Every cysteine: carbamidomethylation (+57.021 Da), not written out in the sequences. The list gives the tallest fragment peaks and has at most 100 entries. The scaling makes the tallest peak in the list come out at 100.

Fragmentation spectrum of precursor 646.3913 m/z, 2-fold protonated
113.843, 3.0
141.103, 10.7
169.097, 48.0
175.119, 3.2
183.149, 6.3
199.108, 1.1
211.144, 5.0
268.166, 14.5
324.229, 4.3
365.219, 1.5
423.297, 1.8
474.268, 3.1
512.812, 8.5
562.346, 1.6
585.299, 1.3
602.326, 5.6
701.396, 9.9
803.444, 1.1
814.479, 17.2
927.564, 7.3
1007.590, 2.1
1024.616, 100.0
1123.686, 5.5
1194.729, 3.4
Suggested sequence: PAVPILVQGLER
Probability correct: 0.99
Not ruled out: n/a
PTMs: none; Elemental formula: C59H102N16O16; Theoretical neutral mass: 1290.7660 Da; Precursor error: +1.6 ppm; Cleavages seen: 9 of 11; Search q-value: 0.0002; Precursor neutral mass: 1290.768 Da; Order not fixed by the main ion series: G9-E11
Assignments: 175.119: y1+, 474.268: y4+, 602.326: y5+, 701.396: y6+, 814.479: y7+, 927.564: y8+, 1024.616: y9+, 512.812: y9++, 1123.686: y10+, 562.346: y10++, 1194.729: y11+, 169.097: b2+, 268.166: b3+, 365.219: b4+, 585.299: y5-NH3+, 1007.590: y9-NH3+, 141.103: a2+, 183.149: internal PI-CO, 211.144: internal PI, 324.229: internal PIL, 423.297: internal VPIL

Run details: Sampled organism(s): Moorella thermoacetica ATCC 39073. enzyme=trypsin. Instrument: Orbitrap Fusion Lumos; fragmentation: HCD.